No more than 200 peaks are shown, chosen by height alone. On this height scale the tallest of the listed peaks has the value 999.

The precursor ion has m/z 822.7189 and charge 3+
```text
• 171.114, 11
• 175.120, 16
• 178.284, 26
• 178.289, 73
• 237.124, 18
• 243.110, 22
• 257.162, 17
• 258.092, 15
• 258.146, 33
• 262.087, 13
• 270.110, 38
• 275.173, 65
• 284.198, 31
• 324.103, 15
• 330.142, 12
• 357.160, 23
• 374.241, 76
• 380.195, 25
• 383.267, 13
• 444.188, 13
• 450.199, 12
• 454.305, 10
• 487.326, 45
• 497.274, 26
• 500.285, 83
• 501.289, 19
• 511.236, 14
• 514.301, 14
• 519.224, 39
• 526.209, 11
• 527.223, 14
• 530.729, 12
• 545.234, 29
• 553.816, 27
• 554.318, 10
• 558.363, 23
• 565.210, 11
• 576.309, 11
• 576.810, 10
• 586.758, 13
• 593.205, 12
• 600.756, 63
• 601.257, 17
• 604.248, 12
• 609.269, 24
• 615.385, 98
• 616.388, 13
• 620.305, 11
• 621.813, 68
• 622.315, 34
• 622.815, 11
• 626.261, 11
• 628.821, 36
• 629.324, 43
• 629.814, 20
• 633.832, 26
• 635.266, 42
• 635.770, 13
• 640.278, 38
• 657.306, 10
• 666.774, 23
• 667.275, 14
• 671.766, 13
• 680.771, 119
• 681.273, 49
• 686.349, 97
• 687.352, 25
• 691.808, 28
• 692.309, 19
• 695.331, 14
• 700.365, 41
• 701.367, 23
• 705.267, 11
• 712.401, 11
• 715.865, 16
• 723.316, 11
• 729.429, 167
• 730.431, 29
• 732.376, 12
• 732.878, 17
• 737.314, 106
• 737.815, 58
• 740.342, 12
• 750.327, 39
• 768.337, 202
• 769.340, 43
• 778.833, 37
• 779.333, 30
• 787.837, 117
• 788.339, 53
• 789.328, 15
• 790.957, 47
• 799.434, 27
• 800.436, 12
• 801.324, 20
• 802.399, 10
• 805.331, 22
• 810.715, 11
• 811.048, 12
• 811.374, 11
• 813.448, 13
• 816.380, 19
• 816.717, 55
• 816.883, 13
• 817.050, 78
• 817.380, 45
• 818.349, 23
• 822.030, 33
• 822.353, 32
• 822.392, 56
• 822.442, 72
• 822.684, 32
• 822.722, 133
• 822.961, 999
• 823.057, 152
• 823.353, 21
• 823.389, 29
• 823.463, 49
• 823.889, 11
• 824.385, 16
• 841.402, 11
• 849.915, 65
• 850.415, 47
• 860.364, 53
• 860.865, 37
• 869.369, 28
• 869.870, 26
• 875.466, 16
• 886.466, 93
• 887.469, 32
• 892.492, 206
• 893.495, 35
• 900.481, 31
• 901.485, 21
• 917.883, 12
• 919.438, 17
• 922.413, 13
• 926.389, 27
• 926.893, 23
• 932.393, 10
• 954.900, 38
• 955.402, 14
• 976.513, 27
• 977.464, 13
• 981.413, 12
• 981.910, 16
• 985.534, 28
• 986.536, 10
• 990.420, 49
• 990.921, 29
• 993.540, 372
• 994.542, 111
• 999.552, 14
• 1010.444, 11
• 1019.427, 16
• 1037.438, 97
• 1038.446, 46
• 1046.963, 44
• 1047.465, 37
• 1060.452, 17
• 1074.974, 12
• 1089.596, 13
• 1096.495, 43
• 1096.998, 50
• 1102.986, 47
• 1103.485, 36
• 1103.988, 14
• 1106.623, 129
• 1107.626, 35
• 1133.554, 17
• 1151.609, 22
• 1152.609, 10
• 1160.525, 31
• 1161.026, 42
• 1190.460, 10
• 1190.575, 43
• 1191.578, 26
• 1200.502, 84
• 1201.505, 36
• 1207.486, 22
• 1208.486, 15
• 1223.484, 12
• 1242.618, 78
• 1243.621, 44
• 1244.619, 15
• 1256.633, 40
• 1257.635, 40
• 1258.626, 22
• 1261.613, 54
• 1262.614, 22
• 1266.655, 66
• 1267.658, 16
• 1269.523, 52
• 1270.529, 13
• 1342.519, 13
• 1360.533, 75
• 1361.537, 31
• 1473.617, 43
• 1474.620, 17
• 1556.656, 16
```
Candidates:
1. ELHMEQPGDYC(+57.02)ITYNGALVQK: 0.99
Mass error: -0.3 ppm; Share of listed intensity explained: 55%; Bonds covered: 17 of 20; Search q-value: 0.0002; Observed mass: 2465.135 Da
Peak labels: 243.110 = int(NGA); 257.162 = y2-H2O; 258.146 = y2-NH3; 270.110 = int(PGD); 275.173 = y2; 284.198 = int(ALV); 324.103 = int(YC(+57.02)); 374.241 = y3; 380.195 = b3; 487.326 = y4; 497.274 = y9++; 511.236 = b4; 519.224 = b9++; 526.209 = int(HMEQ); 553.816 = y10++; 554.318 = y10++ isotope; 558.363 = y5; 593.205 = int(PGDYC(+57.02)); 600.756 = b10++; 601.257 = b10++ isotope; 615.385 = y6; 616.388 = y6 isotope; 633.832 = y11++; 640.278 = b5; 671.766 = b11-H2O++; 680.771 = b11++; 681.273 = b11++ isotope; 712.401 = y7-NH3; 729.429 = y7; 730.431 = y7 isotope; 737.314 = b12++; 737.815 = b12++ isotope; 740.342 = a6; 750.327 = b6-H2O; 768.337 = b6; 769.340 = b6 isotope; 778.833 = b13-H2O++; 779.333 = b13-H2O++ isotope; 787.837 = b13++; 788.339 = b13++ isotope; 816.717 = parent-H2O+++; 817.050 = parent-H2O+++ isotope; 817.380 = parent-H2O+++ 2nd isotope; 822.722 = parent+++; 823.057 = parent+++ isotope; 823.389 = parent+++ 2nd isotope; 841.402 = y15-NH3++; 849.915 = y15++; 850.415 = y15++ isotope; 860.364 = b14-H2O++; 860.865 = b14-H2O++ isotope; 869.369 = b14++; 869.870 = b14++ isotope; 875.466 = y8-NH3; 892.492 = y8; 893.495 = y8 isotope; 917.883 = b15-NH3++; 922.413 = b8; 926.389 = b15++; 926.893 = b15++ isotope; 954.900 = b16++; 955.402 = b16++ isotope; 976.513 = y9-NH3; 981.413 = b17-H2O++; 981.910 = b17-NH3++; 990.420 = b17++; 990.921 = b17++ isotope; 993.540 = y9; 994.542 = y9 isotope; 1019.427 = b9-H2O; 1037.438 = b9; 1038.446 = b9 isotope; 1046.963 = b18++; 1047.465 = b18++ isotope; 1089.596 = y10-NH3; 1096.495 = b19++; 1096.998 = b19++ isotope; 1106.623 = y10; 1107.626 = y10 isotope; 1160.525 = b20++; 1161.026 = b20++ isotope; 1200.502 = b10; 1201.505 = b10 isotope; 1266.655 = y11; 1267.658 = y11 isotope; 1342.519 = b11-H2O; 1360.533 = b11; 1361.537 = b11 isotope; 1473.617 = b12; 1474.620 = b12 isotope; 1556.656 = b13-H2O

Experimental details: The sample material stems from Escherichia coli. Sample details: fraction: peptide SEC fraction 9. The proteins underwent trypsin digestion. Setup: Orbitrap Fusion Lumos, HCD.